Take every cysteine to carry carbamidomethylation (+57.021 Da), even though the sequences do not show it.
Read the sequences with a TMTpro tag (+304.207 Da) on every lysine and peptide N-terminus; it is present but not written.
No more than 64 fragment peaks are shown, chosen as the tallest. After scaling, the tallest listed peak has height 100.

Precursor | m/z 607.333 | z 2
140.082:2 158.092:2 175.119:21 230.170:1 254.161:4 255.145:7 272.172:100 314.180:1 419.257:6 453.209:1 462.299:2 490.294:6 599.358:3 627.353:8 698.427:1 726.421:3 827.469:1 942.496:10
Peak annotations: 272.172 = y2 | 175.119 = y1 | 942.496 = b6 | 627.353 = b3 | 255.145 = y2-17 | 419.257 = b1 | 490.294 = b2 | 254.161 = y2-18 | 599.358 = a3 | 726.421 = b4 | 462.299 = a2 | 158.092 = y1-17 | 698.427 = a4 | 453.209 = int HVTD | 827.469 = b5
Assignment: NAHVTDPR - 99%
Modifications: only the fixed ones
Formula: C45[13C]7H85N15[15N]2O16
Calculated mass: 1212.6536 Da
Bonds covered: 7 of 7
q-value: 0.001
Stretches of unproven order: none

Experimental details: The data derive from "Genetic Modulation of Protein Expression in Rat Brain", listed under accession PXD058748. Sample source (organism): Rattus norvegicus. Experimental condition: material: whole brain. Proteins were cut into peptides with trypsin. Measured on Orbitrap Fusion (HCD).